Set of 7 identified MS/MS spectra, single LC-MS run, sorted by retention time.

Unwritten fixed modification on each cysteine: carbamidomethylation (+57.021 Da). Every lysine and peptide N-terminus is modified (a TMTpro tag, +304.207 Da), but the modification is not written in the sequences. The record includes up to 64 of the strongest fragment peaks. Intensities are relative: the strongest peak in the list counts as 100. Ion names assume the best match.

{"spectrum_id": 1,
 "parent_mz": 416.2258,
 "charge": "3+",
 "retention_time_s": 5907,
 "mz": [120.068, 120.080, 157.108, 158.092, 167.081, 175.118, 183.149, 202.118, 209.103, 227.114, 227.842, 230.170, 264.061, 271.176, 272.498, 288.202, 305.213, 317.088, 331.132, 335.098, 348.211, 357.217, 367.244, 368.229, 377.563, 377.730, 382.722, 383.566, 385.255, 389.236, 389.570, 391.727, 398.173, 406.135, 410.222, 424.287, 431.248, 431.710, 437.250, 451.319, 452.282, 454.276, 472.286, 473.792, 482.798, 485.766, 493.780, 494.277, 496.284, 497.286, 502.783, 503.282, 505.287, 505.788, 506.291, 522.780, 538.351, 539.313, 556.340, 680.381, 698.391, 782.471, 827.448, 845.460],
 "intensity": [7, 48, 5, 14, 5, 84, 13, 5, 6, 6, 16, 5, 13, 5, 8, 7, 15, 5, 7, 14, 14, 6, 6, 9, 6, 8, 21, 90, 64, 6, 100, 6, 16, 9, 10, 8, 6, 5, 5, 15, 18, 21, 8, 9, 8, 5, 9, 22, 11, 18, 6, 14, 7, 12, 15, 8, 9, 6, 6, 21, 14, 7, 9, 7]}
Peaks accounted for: y1+ +R (175.118) | y2+ +I (288.202) | y3+ +P (385.255) | b1+ +F (452.282) | b2+ +S (539.313) | b3++ +R (348.211) | b4++ +S(ph) (431.710) | y1-H2O+ (157.108) | y1-NH3+ (158.092) | y2-NH3+ (271.176) | y3-H2O+ (367.244) | y3-NH3+ (368.229) | y4-H3PO4+ (454.276) | b4-H3PO4++ (382.722) | b5-H3PO4++ (431.248) | a1+ (424.287) | p-H3PO4+++ (383.566) | p-H2O+++ (410.222) | imm(F) (120.080) | whole tag (305.213)
Hits:
1) FSRS(ph)PIR | 99%
Matched intensity: 47%
Taxon: Homo sapiens
Stretches of unproven order: none

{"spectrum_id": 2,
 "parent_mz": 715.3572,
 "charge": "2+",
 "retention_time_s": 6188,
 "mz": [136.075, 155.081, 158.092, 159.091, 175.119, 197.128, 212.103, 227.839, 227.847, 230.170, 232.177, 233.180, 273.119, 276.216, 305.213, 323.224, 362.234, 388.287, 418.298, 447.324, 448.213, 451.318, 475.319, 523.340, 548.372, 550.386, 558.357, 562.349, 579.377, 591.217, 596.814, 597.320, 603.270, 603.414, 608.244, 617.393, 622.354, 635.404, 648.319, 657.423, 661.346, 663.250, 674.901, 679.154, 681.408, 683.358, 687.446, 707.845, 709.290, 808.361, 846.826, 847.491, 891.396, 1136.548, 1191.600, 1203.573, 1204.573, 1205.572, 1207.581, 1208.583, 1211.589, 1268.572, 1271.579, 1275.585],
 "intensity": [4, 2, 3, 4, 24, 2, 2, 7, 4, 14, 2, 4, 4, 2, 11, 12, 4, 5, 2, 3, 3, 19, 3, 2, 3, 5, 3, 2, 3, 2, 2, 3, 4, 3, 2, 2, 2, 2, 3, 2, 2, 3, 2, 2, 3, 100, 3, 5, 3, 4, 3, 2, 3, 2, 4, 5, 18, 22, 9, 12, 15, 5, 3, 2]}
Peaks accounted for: y1+ +R (175.119) | y4+ +GTD (448.213) | y5+ +C (608.244) | y6+ +T (709.290) | y7+ +V (808.361) | b1+ +G (362.234) | b2+ +L (475.319) | b3+ +M(ox) (622.354) | y1-NH3+ (158.092) | y2-NH3+ (273.119) | y5-NH3+ (591.217) | y8-CH4SO+ (891.396) | b3-CH4SO+ (558.357) | b4-CH4SO+ (657.423) | b9-CH4SO+ (1191.600) | a2+ (447.324) | p-CH4SO++ (683.358) | whole tag (305.213)
Hits:
1) GLM(ox)VTCGTDR | 90%
Matched intensity: 43%
Taxon: Homo sapiens
Stretches of unproven order: G7-D9

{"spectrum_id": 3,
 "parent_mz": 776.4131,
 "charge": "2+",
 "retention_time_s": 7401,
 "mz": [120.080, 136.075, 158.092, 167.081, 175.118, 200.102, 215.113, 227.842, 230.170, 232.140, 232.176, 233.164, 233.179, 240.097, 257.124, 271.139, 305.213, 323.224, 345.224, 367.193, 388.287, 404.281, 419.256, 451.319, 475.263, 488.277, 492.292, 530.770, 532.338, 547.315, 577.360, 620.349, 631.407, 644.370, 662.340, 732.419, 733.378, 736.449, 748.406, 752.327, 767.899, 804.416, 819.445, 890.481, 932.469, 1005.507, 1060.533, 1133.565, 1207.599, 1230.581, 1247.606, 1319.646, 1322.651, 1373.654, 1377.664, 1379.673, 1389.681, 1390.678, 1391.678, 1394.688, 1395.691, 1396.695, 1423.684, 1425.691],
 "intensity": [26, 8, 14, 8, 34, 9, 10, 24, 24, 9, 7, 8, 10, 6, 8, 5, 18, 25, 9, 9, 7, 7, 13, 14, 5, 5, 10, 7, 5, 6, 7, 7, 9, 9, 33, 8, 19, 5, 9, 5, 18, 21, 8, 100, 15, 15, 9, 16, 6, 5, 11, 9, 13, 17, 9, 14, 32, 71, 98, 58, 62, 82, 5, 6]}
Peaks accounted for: y1+ +R (175.118) | y2+ +G (232.140) | y3+ +L (345.224) | y4+ +F (492.292) | y5+ +Q (620.349) | y6+ +Q (748.406) | y7+ +A (819.445) | y8+ +A (890.481) | y9+ +D (1005.507) | y10+ +Q (1133.565) | b1+ +N (419.256) | b2+ +Q (547.315) | b3+ +D (662.340) | b4+ +A (733.378) | b5+ +A (804.416) | b6+ +Q (932.469) | b7+ +Q (1060.533) | b8+ +F (1207.599) | y1-NH3+ (158.092) | y2-NH3+ (215.113) | y4-NH3+ (475.263) | p-NH3++ (767.899) | internal AAQ (271.139) | imm(F) (120.080) | whole tag (305.213)
Hits:
1) NQDAAQQFLGR | 99%
Matched intensity: 37%
Taxon: Homo sapiens
Stretches of unproven order: none

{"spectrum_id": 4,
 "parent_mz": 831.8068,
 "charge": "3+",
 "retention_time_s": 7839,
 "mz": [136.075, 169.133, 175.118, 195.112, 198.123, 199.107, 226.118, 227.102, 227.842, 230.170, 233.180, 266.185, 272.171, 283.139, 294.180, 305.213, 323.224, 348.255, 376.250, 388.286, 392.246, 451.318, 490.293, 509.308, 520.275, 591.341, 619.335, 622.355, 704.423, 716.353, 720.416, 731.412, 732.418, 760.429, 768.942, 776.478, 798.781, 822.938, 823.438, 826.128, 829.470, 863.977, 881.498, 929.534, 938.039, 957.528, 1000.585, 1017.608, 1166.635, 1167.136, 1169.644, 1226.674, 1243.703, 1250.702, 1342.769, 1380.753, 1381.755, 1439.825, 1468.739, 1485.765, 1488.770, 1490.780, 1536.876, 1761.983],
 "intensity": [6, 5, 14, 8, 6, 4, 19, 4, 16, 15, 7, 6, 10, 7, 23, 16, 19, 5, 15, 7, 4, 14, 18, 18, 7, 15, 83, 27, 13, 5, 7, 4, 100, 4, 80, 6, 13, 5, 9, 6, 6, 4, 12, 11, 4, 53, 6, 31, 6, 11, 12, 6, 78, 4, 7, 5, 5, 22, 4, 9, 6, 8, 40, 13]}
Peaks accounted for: y1+ +R (175.118) | y7+ (1017.608) | y7++ (509.308) | y9+ +PE (1243.703) | y9++ (622.355) | y10+ +V (1342.769) | y11+ +P (1439.825) | y11++ (720.416) | y12+ +P (1536.876) | y12++ (768.942) | y14+ +PQ (1761.983) | y14++ (881.498) | y15++ +L (938.039) | b1+ +A (376.250) | b2+ +N (490.293) | b3+ +E (619.335) | b4+ +L (732.418) | b5+ +P (829.470) | b6+ +Q (957.528) | b9+ +PPV (1250.702) | y7-NH3+ (1000.585) | y9-NH3+ (1226.674) | y12-NH3++ (760.429) | y15-NH3++ (929.534) | a1+ (348.255) | a3+ (591.341) | a4+ (704.423) | p-NH3+++ (826.128) | internal PP (195.112) | internal PQ-CO (198.123) | internal PE-CO (199.107) | internal PQ (226.118) | internal PE (227.102) | internal PAN (283.139) | internal PPV (294.180) | internal PPVPE (520.275) | whole tag (305.213)
Hits:
1) ANELPQPPVPEPANAGKR | 99%
Matched intensity: 78%
Taxon: Homo sapiens
Stretches of unproven order: P10-E11, P12-K17

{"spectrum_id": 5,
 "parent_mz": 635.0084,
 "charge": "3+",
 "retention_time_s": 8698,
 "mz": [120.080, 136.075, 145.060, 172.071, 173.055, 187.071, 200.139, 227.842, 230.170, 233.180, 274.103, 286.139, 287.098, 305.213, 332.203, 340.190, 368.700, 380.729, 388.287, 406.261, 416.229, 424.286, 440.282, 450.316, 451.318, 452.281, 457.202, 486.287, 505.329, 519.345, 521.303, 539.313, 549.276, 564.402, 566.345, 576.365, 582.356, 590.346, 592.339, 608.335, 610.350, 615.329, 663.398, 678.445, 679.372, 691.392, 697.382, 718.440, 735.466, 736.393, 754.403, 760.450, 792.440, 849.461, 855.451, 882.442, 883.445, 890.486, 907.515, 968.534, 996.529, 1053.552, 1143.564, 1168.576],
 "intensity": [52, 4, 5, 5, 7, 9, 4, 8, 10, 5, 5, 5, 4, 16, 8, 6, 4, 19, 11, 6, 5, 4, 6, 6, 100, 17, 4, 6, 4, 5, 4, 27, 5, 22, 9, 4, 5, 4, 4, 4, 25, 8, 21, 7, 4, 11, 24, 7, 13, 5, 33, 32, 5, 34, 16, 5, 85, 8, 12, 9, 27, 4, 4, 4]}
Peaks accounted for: y1+ +K (451.318) | y2+ +D (566.345) | y3+ +P (663.398) | y3++ (332.203) | y4+ +P (760.450) | y4++ (380.729) | b1+ +T (406.261) | b2+ +L (519.345) | b3+ +G (576.365) | b4+ +D (691.392) | b5+ +T (792.440) | b6+ +G (849.461) | b7+ +F (996.529) | b8+ +M(ox) (1143.564) | a7+ (968.534) | internal GD-CO (145.060) | internal GD (173.055) | internal GDT (274.103) | internal LGD (286.139) | imm(F) (120.080) | whole tag (305.213)
Hits:
1) TLGDTGFM(ox)PPDK | 99%
Matched intensity: 46%
Taxon: Homo sapiens
Stretches of unproven order: none

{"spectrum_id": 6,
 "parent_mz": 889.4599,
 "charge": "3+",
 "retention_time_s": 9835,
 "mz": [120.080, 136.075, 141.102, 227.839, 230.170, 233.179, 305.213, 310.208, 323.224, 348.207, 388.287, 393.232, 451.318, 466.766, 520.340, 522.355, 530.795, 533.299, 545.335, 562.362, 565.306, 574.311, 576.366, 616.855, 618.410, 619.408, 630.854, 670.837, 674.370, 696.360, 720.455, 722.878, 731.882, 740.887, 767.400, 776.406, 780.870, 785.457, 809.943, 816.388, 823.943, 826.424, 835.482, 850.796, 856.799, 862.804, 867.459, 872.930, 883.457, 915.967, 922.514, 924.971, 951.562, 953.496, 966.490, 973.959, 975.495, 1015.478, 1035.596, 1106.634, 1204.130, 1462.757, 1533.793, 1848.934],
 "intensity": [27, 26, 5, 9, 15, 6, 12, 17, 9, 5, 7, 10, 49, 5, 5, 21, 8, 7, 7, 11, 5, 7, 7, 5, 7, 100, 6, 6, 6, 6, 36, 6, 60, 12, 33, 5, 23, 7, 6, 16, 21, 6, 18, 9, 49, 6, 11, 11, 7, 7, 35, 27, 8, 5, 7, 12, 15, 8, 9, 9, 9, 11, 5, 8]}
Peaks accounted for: y1+ +K (451.318) | y2+ +A (522.355) | y3+ +P (619.408) | y3++ (310.208) | y4+ +T (720.455) | y5+ +D (835.482) | y6+ +S (922.514) | y7+ +L (1035.596) | y8+ +A (1106.634) | b2+ +TR (562.362) | b11++ (780.870) | b12++ +A (816.388) | b13++ +L (872.930) | b15++ +SD (973.959) | b2-NH3+ (545.335) | b5-H3PO4+ (785.457) | b5-H3PO4++ (393.232) | b6-H3PO4++ (466.766) | b7-H3PO4++ (530.795) | b8-H3PO4++ (574.311) | b9-H3PO4++ (630.854) | b9-H2O++ (670.837) | b10-H3PO4++ (674.370) | b11-H3PO4+ (1462.757) | b11-H3PO4++ (731.882) | b12-H3PO4+ (1533.793) | b12-H3PO4++ (767.400) | b13-H3PO4++ (823.943) | b14-H3PO4++ (867.459) | b15-H3PO4+ (1848.934) | b15-H3PO4++ (924.971) | b16-H3PO4++ (975.495) | b16-H2O++ (1015.478) | p-H3PO4+++ (856.799) | p-H2O+++ (883.457) | imm(F) (120.080) | whole tag (305.213)
Hits:
1) TRPGS(ph)FQSLSDALSDTPAK | 99%
Matched intensity: 78%
Taxon: Homo sapiens
Stretches of unproven order: T1-R2, P3-D11

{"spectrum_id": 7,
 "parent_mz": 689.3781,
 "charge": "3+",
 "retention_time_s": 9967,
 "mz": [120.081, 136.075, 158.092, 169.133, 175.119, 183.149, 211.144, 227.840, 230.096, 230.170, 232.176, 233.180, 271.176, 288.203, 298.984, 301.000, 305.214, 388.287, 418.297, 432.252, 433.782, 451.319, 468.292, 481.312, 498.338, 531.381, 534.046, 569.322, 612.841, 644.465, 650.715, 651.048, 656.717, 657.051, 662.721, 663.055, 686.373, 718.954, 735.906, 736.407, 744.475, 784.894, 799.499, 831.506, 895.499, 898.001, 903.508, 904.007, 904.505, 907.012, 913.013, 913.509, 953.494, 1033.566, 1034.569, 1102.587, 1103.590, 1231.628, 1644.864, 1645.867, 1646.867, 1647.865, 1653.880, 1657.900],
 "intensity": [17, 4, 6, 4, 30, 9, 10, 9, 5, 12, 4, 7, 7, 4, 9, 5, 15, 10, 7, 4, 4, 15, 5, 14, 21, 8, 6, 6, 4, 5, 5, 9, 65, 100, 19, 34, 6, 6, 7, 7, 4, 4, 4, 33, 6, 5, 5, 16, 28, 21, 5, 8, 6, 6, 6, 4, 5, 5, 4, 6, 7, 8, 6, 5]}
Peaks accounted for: y1+ +R (175.119) | y2+ +L (288.203) | y4+ +PL (498.338) | y6+ +FV (744.475) | y7+ +S (831.506) | b2++ +KE (433.782) | b8++ (784.894) | y1-NH3+ (158.092) | y2-NH3+ (271.176) | y4-NH3+ (481.312) | y11-H3PO4+ (1231.628) | b3-H3PO4++ (468.292) | b5-H3PO4++ (569.322) | b6-H3PO4++ (612.841) | b7-H3PO4++ (686.373) | b8-H3PO4++ (735.906) | p-H3PO4+++ (656.717) | p++ (1033.566) | imm(F) (120.081) | whole tag (305.214) | p-H3PO4+++ isotope (657.051) | b8-H3PO4++ isotope (736.407)
Hits:
1) KES(ph)SDSFVPLLR | 98%
Matched intensity: 51%
Taxon: Homo sapiens
Stretches of unproven order: K1-E2, S3-D5, F7-V8, P9-L10

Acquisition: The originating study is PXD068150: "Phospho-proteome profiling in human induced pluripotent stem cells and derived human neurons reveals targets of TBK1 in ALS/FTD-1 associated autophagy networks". Source organism: Homo sapiens. Sample details: method: TMTpro 18-plex, Orbitrap HCD MS2. Proteins were digested with trypsin. Fragmentation: HCD.